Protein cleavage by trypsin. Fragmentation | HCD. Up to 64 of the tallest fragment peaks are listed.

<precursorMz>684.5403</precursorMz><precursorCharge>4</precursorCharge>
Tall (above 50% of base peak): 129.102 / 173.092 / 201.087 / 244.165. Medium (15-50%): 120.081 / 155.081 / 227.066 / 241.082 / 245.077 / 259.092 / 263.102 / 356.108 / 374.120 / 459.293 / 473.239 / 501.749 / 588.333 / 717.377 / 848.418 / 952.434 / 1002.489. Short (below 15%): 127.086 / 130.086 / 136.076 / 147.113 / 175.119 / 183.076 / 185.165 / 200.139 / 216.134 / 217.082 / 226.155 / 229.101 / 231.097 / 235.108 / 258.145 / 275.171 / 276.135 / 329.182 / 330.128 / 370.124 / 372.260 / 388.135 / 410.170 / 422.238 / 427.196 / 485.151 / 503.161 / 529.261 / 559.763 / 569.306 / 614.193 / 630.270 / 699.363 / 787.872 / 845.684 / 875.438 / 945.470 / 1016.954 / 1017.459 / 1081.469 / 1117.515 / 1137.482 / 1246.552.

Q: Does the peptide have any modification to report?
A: No, none.

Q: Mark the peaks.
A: y1 at 147.113; y2 at 244.165; y3 at 372.260; y4 at 459.293; y5 at 588.333; y6 at 717.377; y7 at 848.418; y8 at 945.470; y8 2+ at 473.239; y9 at 1002.489; y9 2+ at 501.749; y10 at 1117.515; y11 at 1246.552; y14 2+ at 787.872; y17 2+ at 952.434; y18 2+ at 1016.954; y19 2+ at 1081.469; y22 3+ at 845.684; b2 at 201.087; b3 at 330.128; y1-H2O at 129.102; y1-NH3 at 130.086; y2-H2O at 226.155; y6-H2O at 699.363; y20-NH3 2+ at 1137.482; b2-H2O at 183.076; a2 at 173.092; internal-GP-CO at 127.086; internal-GP at 155.081; internal-AK at 200.139; internal-SK at 216.134; internal-ES at 217.082; internal-ED-H2O at 227.066; internal-PM at 229.101; internal-EE-CO at 231.097; internal-EE-H2O at 241.082; internal-ED at 245.077; internal-KE at 258.145; internal-EE at 259.092; internal-EAK at 329.182; internal-EED-H2O at 356.108; internal-EEE-H2O at 370.124; internal-EED at 374.120; internal-EEE at 388.135; internal-EEDE at 503.161; y18 2+ 13C at 1017.459

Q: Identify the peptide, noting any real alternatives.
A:
  AEEDEEEEEAKEAEDGPMEESKPK - 99%

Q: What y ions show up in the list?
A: y1, y2, y3, y4, y5, y6, y7, y8, y9, y10, y11, y14, y17, y18, y19 and y22.

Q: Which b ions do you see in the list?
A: b2 and b3.

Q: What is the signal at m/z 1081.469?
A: At m/z 1081.469 the ion is y19 2+, which denotes the last 19 residues (EEEEAKEAEDGPMEESKPK), charge 2+.